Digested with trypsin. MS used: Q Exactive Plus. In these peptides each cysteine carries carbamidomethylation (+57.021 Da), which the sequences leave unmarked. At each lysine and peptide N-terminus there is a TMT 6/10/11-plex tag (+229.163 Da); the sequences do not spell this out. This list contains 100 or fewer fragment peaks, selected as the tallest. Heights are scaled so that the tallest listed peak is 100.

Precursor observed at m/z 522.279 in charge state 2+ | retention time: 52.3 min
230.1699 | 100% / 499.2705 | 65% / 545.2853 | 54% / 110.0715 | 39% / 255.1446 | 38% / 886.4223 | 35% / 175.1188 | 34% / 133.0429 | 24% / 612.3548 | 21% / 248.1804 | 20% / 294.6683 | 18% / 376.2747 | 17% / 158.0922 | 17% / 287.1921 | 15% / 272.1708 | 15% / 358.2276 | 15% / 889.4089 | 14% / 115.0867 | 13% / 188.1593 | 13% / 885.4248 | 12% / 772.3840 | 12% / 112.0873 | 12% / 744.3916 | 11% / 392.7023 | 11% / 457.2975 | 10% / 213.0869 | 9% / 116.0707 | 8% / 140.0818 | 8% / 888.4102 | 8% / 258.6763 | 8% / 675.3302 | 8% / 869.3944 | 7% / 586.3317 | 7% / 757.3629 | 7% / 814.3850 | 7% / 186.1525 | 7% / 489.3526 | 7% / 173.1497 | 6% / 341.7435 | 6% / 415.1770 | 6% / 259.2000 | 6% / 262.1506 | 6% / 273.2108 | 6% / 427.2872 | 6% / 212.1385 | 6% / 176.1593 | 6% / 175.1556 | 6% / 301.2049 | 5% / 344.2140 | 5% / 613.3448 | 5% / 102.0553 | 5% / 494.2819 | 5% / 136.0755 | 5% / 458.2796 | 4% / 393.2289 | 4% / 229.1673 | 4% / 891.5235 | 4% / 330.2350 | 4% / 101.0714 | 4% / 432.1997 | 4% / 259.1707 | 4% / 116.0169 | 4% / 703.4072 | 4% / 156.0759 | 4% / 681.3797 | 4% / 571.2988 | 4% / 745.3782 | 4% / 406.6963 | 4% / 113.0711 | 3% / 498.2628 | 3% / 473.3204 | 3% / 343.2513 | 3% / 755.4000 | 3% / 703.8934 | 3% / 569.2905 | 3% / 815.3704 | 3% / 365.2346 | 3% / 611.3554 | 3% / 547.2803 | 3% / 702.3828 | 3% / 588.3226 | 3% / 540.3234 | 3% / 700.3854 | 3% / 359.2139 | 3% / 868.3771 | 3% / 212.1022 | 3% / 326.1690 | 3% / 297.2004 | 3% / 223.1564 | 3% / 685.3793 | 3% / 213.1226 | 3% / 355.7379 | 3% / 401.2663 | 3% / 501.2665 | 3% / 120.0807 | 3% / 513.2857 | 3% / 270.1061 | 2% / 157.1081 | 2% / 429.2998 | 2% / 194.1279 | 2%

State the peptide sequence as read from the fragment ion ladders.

The 2+ precursor ion, m/z 522.279, has neutral mass 1042.543 Da.

y ions in order from the C-terminus, measured from water plus a proton (19.018):
y1 175.1188: +156.1010 = R
y2 272.1708: +97.0520 = P
y3 432.1997: +160.0289 = C(+57.02)
y4 545.2853: +113.0856 = L/I
y6 757.3629: +212.0776 = a mass that would fit D + P
MH+ - last y ion: 286.19 = G with the terminal +229.16

b series, N-terminal residue first, counted from a proton (1.007):
b1 287.1921: +286.1848 = G with the terminal +229.16
b3 499.2705: +212.0784 = a mass that would fit D + P
b4 612.3548: +113.0843 = L/I
b5 772.3840: +160.0292 = C(+57.02)
MH+ minus water minus the last b ion: 253.16 = a mass that would fit P + R

Reading, N- to C-terminus: G<212.0784>LCPR (unresolved stretches are given as masses). Each L may be isoleucine.

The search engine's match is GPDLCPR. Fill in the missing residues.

- PD: calculated 212.080, observed 212.0784
Peptide mass: 1042.543 Da (calculated).

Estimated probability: 0.95
Peak annotations: {"R-NH3 immonium": 112.09, "C(cam) immonium": 133.04, "y1-H2O": 157.11, "y1-NH3": 158.09, "y1": 175.12, "cleaved tag": 230.17, "y2-NH3": 255.14, "y2": 272.17, "b1": 287.19, "internal PDL": 326.17, "y3-NH3": 415.18, "y3": 432.20, "b3": 499.27, "y4": 545.29, "b4": 612.35, "a5": 744.39, "y6": 757.36, "b5": 772.38}